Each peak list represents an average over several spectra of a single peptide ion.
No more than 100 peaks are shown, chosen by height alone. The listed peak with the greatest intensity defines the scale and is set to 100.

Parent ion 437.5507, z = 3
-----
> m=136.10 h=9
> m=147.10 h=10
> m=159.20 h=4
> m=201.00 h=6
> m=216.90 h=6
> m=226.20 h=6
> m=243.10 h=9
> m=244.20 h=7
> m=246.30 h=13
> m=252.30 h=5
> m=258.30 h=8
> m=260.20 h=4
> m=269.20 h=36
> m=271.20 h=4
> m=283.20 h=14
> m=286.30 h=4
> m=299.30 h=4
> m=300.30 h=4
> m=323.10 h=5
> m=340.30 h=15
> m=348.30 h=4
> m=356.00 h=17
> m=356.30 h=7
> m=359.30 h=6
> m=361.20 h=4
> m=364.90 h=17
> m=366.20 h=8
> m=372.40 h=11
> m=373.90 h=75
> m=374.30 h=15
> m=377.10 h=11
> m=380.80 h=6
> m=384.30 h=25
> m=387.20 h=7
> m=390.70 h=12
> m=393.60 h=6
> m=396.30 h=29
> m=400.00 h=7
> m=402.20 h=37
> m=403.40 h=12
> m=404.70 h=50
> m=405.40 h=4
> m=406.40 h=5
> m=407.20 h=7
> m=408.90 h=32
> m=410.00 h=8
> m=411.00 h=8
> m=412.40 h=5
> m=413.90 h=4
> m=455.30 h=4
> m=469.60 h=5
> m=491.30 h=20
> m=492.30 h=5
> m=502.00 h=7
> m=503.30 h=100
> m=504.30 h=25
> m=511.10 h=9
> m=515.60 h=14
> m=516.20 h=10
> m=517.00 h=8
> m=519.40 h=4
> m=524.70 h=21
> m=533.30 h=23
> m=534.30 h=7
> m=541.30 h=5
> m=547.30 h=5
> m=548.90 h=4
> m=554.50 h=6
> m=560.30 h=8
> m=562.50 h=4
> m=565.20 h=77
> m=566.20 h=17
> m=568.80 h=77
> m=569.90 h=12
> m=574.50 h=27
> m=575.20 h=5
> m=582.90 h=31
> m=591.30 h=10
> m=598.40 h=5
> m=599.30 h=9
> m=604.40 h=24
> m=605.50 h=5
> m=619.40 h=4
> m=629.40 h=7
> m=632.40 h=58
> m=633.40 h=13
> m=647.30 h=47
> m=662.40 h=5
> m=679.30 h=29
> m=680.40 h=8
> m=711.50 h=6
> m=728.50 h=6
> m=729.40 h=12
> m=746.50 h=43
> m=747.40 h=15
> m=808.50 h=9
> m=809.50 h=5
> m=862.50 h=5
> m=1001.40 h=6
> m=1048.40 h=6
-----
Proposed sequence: KGDTYNEAWVK (prob. 99%)
Modified residues: none
Formula: C59H87N15O19
Intensity explained: 49%
Residues the ladder does not order: K1-T4, A8-W9
Fragment assignments: 136.10 is immonium Y; 147.10 is y1; 159.20 is immonium W; 246.30 is y2; 283.20 is b5^2 or b3-18; 340.30 is b6^2; 364.90 is y6-18^2; 373.90 is y6^2; 402.20 is b4; 403.40 is b4 M+1; 404.70 is b7^2; 455.30 is y7^2; 503.30 is y4; 504.30 is y4 M+1; 524.70 is b9-17^2 or b9-18^2; 533.30 is b9^2; 547.30 is b5-18; 565.20 is b5; 566.20 is b5 M+1; 582.90 is b10^2; 632.40 is y5; 633.40 is y5 M+1; 679.30 is b6; 680.40 is b6 M+1; 729.40 is y6-17; 746.50 is y6; 747.40 is y6 M+1

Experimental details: Species sampled: Escherichia coli. Fragmentation | CID. Low-resolution MS/MS; allow 0.5 m/z on fragment masses.